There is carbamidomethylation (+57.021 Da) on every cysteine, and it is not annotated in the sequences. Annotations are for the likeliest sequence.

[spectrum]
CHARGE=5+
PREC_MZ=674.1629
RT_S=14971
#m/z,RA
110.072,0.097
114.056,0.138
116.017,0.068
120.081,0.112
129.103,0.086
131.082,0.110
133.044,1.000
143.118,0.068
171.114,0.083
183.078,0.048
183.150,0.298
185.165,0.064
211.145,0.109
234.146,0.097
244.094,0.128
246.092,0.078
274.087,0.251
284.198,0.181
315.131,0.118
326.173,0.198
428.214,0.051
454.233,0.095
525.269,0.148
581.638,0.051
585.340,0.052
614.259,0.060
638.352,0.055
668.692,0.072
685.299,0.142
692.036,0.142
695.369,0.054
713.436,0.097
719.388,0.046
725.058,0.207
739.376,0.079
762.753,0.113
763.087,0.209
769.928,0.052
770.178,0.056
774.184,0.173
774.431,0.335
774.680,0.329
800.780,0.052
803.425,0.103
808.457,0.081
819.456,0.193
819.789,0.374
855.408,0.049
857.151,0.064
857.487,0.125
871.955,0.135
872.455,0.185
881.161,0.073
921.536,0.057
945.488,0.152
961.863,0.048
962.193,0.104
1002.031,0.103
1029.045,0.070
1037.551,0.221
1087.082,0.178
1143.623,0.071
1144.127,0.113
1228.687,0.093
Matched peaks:
m/z 234.146: y2+ +SK
m/z 585.340: y5+ +HTL
m/z 713.436: y6+ +K
m/z 739.376: y13++
m/z 803.425: y14++ +K
m/z 871.955: y15++ +H
m/z 581.638: y15+++
m/z 945.488: y16++ +F
m/z 1002.031: y17++ +I
m/z 1037.551: y18++ +A
m/z 692.036: y18+++
m/z 1087.082: y19++ +V
m/z 725.058: y19+++
m/z 1143.623: y20++ +L
m/z 762.753: y20+++
m/z 1228.687: y22++ +GL
m/z 819.456: y22+++
m/z 857.151: y23+++ +I
m/z 961.863: y26+++ +DQA
m/z 114.056: b1+ +[Acetyl]-A
m/z 274.087: b2+ +C
m/z 129.103: y1-H2O+
m/z 1029.045: y18-NH3++
m/z 246.092: a2+
m/z 284.198: int IGL
m/z 315.131: int DQA
m/z 326.173: int PLD
m/z 428.214: int LDQA
m/z 454.233: int PLDQ
m/z 525.269: int PLDQA
m/z 638.352: int PLDQAI
m/z 110.072: imm H
m/z 120.081: imm F
m/z 133.044: imm C(cam)
m/z 763.087: y20+++ iso1
m/z 819.789: y22+++ iso1
m/z 857.487: y23+++ iso1
m/z 872.455: y15++ iso1
m/z 962.193: y26+++ iso1
m/z 1144.127: y20++ iso1
Peptide: [Acetyl]-ACPLDQAIGLLVAIFHKYSGREGDKHTLSK [99%]
Chemical formula: C150H240N42O44S
Cleavages seen: 16 of 29
Taxon: Homo sapiens
Neutral mass: 3365.778 Da

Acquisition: Sample from Homo sapiens. Recorded for this sample: material: cell line; strain: OVCA433. The digesting enzyme was trypsin. Note that fragmentation was by HCD.